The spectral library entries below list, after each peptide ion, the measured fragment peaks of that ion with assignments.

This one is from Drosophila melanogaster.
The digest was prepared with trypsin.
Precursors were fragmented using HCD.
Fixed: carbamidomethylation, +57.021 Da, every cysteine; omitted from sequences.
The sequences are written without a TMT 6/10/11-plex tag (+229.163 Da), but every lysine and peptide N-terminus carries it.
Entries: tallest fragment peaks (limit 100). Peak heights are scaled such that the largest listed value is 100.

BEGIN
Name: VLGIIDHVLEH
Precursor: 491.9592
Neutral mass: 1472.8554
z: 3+
Peak m/z	rel. int.	assignment
110.072	100	imm(H)
120.081	16
136.076	11
145.478	5
152.796	5
156.077	48	y1
164.549	5
171.785	5
209.140	7
215.548	4
225.098	6	DH-CO internal
227.850	5
227.858	27
230.171	26	whole tag
245.190	4
248.181	16
253.094	24	DH internal
267.109	9	y2-H2O
301.245	6	a1
329.240	15	b1
343.256	10
352.162	15	DHV internal
366.179	5	y6-H2O++
377.092	5
442.324	14	b2
455.873	5
467.222	5
475.306	8
489.305	7	b7++
497.332	5
499.346	53	b3
541.395	6
562.938	4
571.366	23
584.436	11	a4
612.430	31	b4
725.516	7	b5
761.714	5
840.541	26	b6
1095.673	7
1166.999	5
1491.314	8
END
Match probability: 99%

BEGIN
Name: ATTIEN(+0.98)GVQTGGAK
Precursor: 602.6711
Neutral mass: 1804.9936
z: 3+
Peak m/z	rel. int.	assignment
110.072	48
112.087	12
113.071	6
115.087	10
116.071	5
120.081	21
136.076	39
140.071	6
147.113	18
155.082	7
157.061	8
157.098	5
158.093	15
159.077	7
159.092	6
167.082	5
171.077	6
173.150	7
175.119	65
175.125	6
176.160	9
181.061	7
183.150	6
185.093	9
186.153	5
188.160	5
195.077	5
201.124	7
203.067	13
212.103	15
213.088	12
217.083	6
226.119	5
227.067	10
227.103	5
227.858	16
230.171	100	whole tag
230.179	7
232.141	10
245.077	9
248.182	9
252.098	7
259.093	5
267.108	5
273.213	8	a1
288.204	14
301.208	23	b1
302.099	5	EN(+0.98)G internal
308.178	5
317.204	5
332.110	5
344.214	7
349.245	7
358.229	5
372.700	5
376.277	55	y1
377.239	6
386.731	7	y6-H2O++
402.256	9	b2
423.760	11
430.288	5	y2-NH3
433.299	14
447.313	19	y2
457.232	5
457.299	10
459.278	5
461.264	7
473.329	9
475.309	6	a3
485.293	11	b3-H2O
501.742	7
503.303	42	b3
504.337	17	y3
548.326	6
561.358	40	y4
562.829	7
588.336	7
588.394	7	a4
593.850	5
598.323	5
598.377	5	b4-H2O
616.388	33	b4
662.404	26	y5
729.354	6
745.434	10	b5
755.427	6
773.431	16	y6-NH3
790.464	5	y6
829.420	19
860.459	26	b6
895.453	6
917.481	35	b7
1016.547	6	b8
1046.570	13
1047.522	9
1048.533	11
1049.564	7
1050.530	5
1051.533	10
1555.206	5
END
Match probability: 99%

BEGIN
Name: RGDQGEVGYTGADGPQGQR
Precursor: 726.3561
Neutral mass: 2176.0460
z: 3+
Peak m/z	rel. int.	assignment
110.072	8
112.087	3	imm(R-NH3)
115.087	5
119.050	4
136.076	78	imm(Y)
155.082	5	GP internal
158.093	4	y1-NH3
159.077	12	TG internal
172.108	3
175.119	24	y1
186.088	5	QG internal
187.072	3	GE internal
193.098	9	GY-CO internal
221.092	5	GY internal
226.119	7	PQ internal
227.858	4
230.114	3	TGA internal
230.171	10	whole tag
230.664	3
231.156	3
237.124	3	YT-CO internal
243.671	10
244.094	5	DQ internal
265.119	4	YT internal
270.109	3	DGP internal
279.664	42	b3++
283.141	6	GPQ internal
293.160	5	y5++
304.130	3
326.147	5
343.174	4	y3-NH3
343.694	6	b4++
345.141	3	TGAD internal
358.207	3
360.200	12	y3
372.205	10	b5++
381.209	3
386.272	3	b1
422.728	44
428.714	3
436.726	61	b6++
471.232	3	y4-NH3
472.262	8
486.260	11	b7++
488.259	5	y4
492.775	4
500.774	4
514.771	36	b8++
541.296	8	b3-NH3
558.321	15	b3
568.284	3	y5-NH3
582.305	15
585.313	10	y5
596.303	9	b9++
596.804	9	b9++ 13C
624.322	3
625.307	13	y6-NH3
632.830	5
637.822	5	b10-H2O++
642.333	100	y6
646.827	3	b10++
647.328	7
666.833	4
669.353	5	b4-NH3
675.338	5	b11++
675.839	6	b11++ 13C
720.689	5	prec-NH3+++
743.401	4	b5
757.360	13	y7
768.370	5	b13++
768.872	13
827.422	5
828.396	6	y8
844.449	15	a6
855.418	13	b6-NH3
868.395	3	y9-NH3
872.444	25	b6
885.419	30	y9
942.439	3
943.519	6	a7
954.487	3	b7-NH3
968.454	3	y10-H2O
971.516	6	b7
986.467	22	y10
1000.539	6	a8
1001.544	6	a8 13C
1010.971	3
1011.513	6	b8-NH3
1012.500	5
1028.534	22	b8
1149.527	4	y11
1163.603	9
1164.604	9
1192.603	3
1206.549	11	y12
1207.555	15	y12 13C
1264.649	2
1306.627	3
1536.728	3
2239.502	3
END
Match probability: 99%